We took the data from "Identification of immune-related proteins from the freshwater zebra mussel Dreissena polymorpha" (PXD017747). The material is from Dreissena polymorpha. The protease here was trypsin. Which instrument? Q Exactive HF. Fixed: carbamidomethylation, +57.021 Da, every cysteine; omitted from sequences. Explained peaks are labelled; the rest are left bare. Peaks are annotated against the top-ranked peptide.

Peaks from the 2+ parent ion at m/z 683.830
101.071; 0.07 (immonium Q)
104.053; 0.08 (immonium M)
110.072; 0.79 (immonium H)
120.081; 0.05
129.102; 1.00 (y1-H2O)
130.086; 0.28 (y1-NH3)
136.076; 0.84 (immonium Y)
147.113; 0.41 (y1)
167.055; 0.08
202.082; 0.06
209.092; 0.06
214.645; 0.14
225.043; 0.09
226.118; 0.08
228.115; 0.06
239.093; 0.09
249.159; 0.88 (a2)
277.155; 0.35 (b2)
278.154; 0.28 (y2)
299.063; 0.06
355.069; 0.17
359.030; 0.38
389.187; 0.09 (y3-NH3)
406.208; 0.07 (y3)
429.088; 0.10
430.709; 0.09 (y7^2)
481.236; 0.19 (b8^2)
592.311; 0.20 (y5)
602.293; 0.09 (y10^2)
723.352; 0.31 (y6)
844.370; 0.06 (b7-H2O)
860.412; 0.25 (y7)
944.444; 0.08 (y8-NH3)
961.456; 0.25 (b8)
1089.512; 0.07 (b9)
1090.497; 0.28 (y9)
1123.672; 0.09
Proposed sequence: YLETHMSVQMK - 99%
Modified residues: none
Explained intensity: 82%
Bonds covered: 8 of 10
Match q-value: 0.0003
Measured neutral mass: 1365.645 Da